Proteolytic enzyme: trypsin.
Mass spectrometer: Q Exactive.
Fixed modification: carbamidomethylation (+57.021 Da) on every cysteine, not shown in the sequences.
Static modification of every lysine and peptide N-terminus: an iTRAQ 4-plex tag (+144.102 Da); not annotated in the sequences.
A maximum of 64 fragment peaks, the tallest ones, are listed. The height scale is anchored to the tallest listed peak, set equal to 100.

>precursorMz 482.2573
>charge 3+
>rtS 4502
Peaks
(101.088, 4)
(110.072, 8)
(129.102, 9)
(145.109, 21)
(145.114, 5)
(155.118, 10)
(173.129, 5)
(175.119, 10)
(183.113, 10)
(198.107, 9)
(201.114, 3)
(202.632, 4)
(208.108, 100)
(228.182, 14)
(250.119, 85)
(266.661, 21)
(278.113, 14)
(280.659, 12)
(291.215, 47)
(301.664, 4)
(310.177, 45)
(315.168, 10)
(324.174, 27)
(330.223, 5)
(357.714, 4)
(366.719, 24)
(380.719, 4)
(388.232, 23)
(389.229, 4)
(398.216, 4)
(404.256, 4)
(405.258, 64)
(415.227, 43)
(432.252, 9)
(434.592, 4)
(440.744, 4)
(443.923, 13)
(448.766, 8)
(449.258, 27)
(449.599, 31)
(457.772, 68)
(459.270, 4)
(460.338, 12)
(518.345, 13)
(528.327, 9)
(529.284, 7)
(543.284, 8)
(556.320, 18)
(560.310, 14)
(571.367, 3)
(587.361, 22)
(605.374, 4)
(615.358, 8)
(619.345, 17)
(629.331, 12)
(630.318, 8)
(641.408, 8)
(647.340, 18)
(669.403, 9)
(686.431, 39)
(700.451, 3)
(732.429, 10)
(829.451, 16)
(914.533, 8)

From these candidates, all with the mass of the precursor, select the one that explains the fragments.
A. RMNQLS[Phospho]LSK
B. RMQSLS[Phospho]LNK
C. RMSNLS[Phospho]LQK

Option B. Per candidate, the matched b and y ions number 2 for A, 9 for B and 2 for C.

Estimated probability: 99%
Fragment matches: 405.258 (y2), 291.215 (y1), 415.227 (b2-17), 449.599 (precursor-98^3), 324.174 (b4^2), 388.232 (y2-17), 587.361 (y4-98), 145.109 (whole tag), 647.340 (b4), 619.345 (a4), 829.451 (b6-98), 560.310 (b3), 518.345 (y3), 629.331 (b4-18), 280.659 (b3^2), 315.168 (b4-18^2), 432.252 (b2), 630.318 (b4-17), 543.284 (b3-17), 380.719 (b5^2), 404.256 (a2), 700.451 (y5-98)